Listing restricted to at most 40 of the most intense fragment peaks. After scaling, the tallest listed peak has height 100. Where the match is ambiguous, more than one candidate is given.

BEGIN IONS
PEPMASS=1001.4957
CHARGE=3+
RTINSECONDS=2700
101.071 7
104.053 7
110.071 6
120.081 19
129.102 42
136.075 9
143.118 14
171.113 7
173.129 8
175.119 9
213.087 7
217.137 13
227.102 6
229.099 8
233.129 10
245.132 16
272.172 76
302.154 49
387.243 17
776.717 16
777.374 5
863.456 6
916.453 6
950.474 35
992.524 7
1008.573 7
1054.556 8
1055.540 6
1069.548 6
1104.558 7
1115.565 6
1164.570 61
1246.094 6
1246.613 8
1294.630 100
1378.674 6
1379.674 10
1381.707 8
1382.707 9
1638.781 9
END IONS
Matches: {"MLGLPYPGGPEIDRLAAEGDPEAFSFPR": 0.90}
Chemical formula: C136H204N34O41S; Error: +0.3 ppm; Matched intensity: 67%; Cleavages seen: 8 of 27; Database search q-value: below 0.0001; Protein: tRNA N6-adenosine threonylcarbamoyltransferase (tsaD, B2UQZ0); Protein positions: 181-208
Annotated peaks:
104.053 → M immonium
120.081 → F immonium
136.075 → Y immonium
143.118 → int. LG-CO
171.113 → int. LG
175.119 → y1
213.087 → int. DP
217.137 → a2
227.102 → int. PE
245.132 → b2
272.172 → y2
302.154 → b3
950.474 → y8
1164.570 → y22++
1246.094 → y23++
1294.630 → y24++
1379.674 → y26++

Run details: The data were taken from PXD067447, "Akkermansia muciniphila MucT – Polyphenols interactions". Biological source: Akkermansia muciniphila ATCC BAA-835. The sample: strain: MucT (ATCC BAA-835); material: cells; medium: basal medium; treatment: vehicle control; time: 21 h. Digestion protease: trypsin. Spectra were acquired by HCD fragmentation; the instrument was Orbitrap Exploris 480.